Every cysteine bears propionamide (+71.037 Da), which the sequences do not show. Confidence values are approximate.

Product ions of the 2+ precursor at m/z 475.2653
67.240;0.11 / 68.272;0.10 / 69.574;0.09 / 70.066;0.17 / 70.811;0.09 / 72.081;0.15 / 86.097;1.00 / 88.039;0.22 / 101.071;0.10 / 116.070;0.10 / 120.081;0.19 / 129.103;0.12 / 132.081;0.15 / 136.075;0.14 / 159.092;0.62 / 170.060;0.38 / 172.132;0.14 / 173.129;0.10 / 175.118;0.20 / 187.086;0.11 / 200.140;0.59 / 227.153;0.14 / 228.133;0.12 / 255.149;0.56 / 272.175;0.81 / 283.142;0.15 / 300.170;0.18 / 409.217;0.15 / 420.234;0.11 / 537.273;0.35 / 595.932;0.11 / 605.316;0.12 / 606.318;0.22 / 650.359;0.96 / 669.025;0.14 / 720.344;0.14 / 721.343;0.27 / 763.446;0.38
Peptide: WLLQSFR
Conf.: 0.99
Modifications: none; Matched intensity: 51%; Bond coverage: 5 of 6; Protein's organism: Bos taurus; Observed mass: 948.516 Da
Assigned peaks: 86.10 is immonium L/I; 101.07 is immonium Q; 120.08 is immonium F; 159.09 is immonium W; 175.12 is y1; 272.18 is a2; 300.17 is b2; 409.22 is y3; 537.27 is y4; 650.36 is y5; 763.45 is y6

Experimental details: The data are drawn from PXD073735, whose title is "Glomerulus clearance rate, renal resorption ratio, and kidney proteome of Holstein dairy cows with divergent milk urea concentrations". Origin (species): Bos taurus. Sample details: strain: German Holstein; material: kidney cortex and medulla; medium: total mixed ration, 15% crude protein. The proteins were cleaved with trypsin. Note that the instrument was Q Exactive HF.